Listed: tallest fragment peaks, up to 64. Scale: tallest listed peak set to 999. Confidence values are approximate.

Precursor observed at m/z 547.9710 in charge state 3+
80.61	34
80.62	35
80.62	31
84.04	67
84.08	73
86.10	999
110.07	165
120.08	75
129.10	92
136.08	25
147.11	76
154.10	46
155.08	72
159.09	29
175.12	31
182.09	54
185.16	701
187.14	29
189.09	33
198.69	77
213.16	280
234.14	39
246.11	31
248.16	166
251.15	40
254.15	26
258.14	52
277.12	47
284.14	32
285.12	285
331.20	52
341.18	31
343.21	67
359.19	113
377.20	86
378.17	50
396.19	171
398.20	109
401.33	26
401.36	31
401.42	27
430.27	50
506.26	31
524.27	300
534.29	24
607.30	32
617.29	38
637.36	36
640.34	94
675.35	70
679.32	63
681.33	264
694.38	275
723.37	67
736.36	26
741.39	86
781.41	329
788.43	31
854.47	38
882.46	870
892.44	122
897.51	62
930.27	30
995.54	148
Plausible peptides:
#1 RPISADTIIMNPVSK (99%)
Theoretical neutral mass: 1640.8920 Da
Mass error: -0.5 ppm
Explained intensity: 24%
Bonds covered: 7 of 14
Source protein: Clathrin heavy chain (A0A3Q0KQD5)
Location: 65-79
Peak assignments:
- imm. K-NH3, 84.08
- imm. L/I, 86.10
- y_1-H2O, 129.10
- y_1, 147.11
- b_3-H2O 2+, 175.12
- y_2, 234.14
- int NPVS, 398.20
- y_4, 430.27
- b_6, 640.34
- y_6, 675.35
- b_7-H2O, 723.37
- b_7, 741.39
- y_7, 788.43
- b_8, 854.47
Another precursor seems to contribute: VLTSGIFETK, 2+, precursor 547.81. Ions: b_2 213.16, y_2 248.16, y_3 377.20, y_4 524.27, y_5 637.36, y_6 694.38, y_7 781.41, y_8 882.46, y_9 995.54

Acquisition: The sample was obtained from Schistosoma mansoni. Proteolytic enzyme: trypsin. Mass spectrometer used: Q Exactive HF.